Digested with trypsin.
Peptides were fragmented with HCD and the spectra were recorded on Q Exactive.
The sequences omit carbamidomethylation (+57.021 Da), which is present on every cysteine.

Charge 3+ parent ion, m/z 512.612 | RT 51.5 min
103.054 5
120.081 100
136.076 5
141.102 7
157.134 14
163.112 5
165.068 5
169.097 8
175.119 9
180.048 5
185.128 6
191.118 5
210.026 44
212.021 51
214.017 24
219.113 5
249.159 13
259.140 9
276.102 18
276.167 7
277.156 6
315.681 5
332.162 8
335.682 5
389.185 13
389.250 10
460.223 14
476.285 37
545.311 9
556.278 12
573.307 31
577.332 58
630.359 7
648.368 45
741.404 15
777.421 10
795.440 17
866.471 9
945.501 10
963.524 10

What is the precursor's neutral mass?
Multiplying (m/z − 1.00728) by 3 gives a neutral mass of 1534.814 Da.

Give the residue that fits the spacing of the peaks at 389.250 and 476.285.
It works out to 87.035, which fits serine (S) (residue mass 87.032).

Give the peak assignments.
175.119: y1 +R, 276.167: y2 +T, 389.250: y3 +I, 476.285: y4 +S, 577.332: y5 +T, 648.368: y6 +A, 795.440: y7 +F, 866.471: y8 +A, 963.524: y9 +P, 185.128: b2 +AL, 332.162: b3 +M[Oxidation], 460.223: b4 +Q, 573.307: b5 +L, 741.404: b7 +PA, 259.140: y2-NH3, 630.359: y6-H2O, 315.681: y6-H2O 2+, 777.421: y7-H2O, 945.501: y9-H2O, 556.278: b5-NH3, 157.134: a2, 545.311: a5, 141.102: int PA-CO, 169.097: int PA, 191.118: int AF-CO, 219.113: int AF, 276.102: int M[Oxidation]Q, 389.185: int LM[Oxidation]Q, 120.081: immonium F

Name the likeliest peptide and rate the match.
ALM[Oxidation]QLPAFATSITR
Certainty: 0.99

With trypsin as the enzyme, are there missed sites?
Count: 0.